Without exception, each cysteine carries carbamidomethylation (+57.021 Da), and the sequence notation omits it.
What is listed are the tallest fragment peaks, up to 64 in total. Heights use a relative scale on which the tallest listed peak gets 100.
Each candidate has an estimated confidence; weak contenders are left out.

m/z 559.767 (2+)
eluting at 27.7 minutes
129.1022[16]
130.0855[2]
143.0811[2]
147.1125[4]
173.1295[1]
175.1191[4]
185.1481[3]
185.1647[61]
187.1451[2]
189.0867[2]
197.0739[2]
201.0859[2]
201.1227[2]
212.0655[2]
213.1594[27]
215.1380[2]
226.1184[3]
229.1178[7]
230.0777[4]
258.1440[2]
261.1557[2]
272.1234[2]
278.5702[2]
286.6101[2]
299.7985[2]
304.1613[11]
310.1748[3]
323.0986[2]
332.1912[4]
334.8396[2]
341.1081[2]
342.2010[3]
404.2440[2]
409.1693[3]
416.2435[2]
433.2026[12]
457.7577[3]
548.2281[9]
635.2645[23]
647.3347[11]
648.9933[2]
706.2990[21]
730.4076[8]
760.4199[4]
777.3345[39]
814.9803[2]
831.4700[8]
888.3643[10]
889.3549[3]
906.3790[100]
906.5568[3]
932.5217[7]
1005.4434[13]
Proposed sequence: IVEAASDEER
Confidence: very high
PTMs: none; Molecular formula: C45H75N13O20; Cleavages seen: 9 of 9; Source protein: Histone PARylation factor 1 (HPF1, Q9NWY4); Residues: 255-264
Ion assignments: 143.0811 internal-AA, 175.1191 y1, 185.1647 a2, 201.0859 internal-EA, 201.1227 internal-VE-28, 213.1594 b2, 229.1178 internal-VE, 272.1234 internal-EAA, 304.1613 y2, 342.2010 b3, 433.2026 y3, 548.2281 y4, 635.2645 y5, 706.2990 y6, 777.3345 y7, 888.3643 y8-18, 889.3549 y8-17, 906.3790 y8, 1005.4434 y9

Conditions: The sample was obtained from Homo sapiens. Ion dissociation was performed by HCD.